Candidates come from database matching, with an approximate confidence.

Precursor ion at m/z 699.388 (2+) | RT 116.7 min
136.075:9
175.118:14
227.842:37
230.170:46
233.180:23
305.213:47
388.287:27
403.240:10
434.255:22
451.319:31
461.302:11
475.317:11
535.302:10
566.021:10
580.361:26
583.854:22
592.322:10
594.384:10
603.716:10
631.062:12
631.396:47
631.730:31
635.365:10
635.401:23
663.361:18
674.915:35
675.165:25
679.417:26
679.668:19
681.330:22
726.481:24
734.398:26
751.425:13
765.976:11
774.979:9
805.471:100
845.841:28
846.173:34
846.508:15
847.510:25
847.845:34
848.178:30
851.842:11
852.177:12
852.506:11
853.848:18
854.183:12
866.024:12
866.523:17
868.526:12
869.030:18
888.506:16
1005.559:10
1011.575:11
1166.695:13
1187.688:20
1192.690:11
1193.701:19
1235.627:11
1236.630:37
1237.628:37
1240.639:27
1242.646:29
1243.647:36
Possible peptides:
1) [TMTpro]-GLIEGSAQYR, highly likely, 90%
Mods: a TMTpro tag on the N-terminus | Explained intensity: 7% | Bonds covered: 3 of 9 | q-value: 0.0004 | Taxon: Homo sapiens | Measured neutral mass: 1396.761 Da
What each peak is:
136.075:9 = imm(Y)
175.118:14 = y1
227.842:37 = ?
230.170:46 = ?
233.180:23 = ?
305.213:47 = cleaved tag
388.287:27 = ?
403.240:10 = ?
434.255:22 = ?
451.319:31 = ?
461.302:11 = ?
475.317:11 = b2
535.302:10 = ?
566.021:10 = ?
580.361:26 = ?
583.854:22 = ?
592.322:10 = ?
594.384:10 = ?
603.716:10 = ?
631.062:12 = ?
631.396:47 = ?
631.730:31 = ?
635.365:10 = ?
635.401:23 = ?
663.361:18 = ?
674.915:35 = ?
675.165:25 = ?
679.417:26 = ?
679.668:19 = ?
681.330:22 = y6
726.481:24 = ?
734.398:26 = ?
751.425:13 = ?
765.976:11 = ?
774.979:9 = ?
805.471:100 = ?
845.841:28 = ?
846.173:34 = ?
846.508:15 = ?
847.510:25 = ?
847.845:34 = ?
848.178:30 = ?
851.842:11 = ?
852.177:12 = ?
852.506:11 = ?
853.848:18 = ?
854.183:12 = ?
866.024:12 = ?
866.523:17 = ?
868.526:12 = ?
869.030:18 = ?
888.506:16 = ?
1005.559:10 = ?
1011.575:11 = ?
1166.695:13 = ?
1187.688:20 = ?
1192.690:11 = ?
1193.701:19 = ?
1235.627:11 = ?
1236.630:37 = ?
1237.628:37 = ?
1240.639:27 = ?
1242.646:29 = ?
1243.647:36 = ?

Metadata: Sampled organism(s): Homo sapiens. Proteins were cut into peptides with trypsin. The experiment used HCD for fragmentation.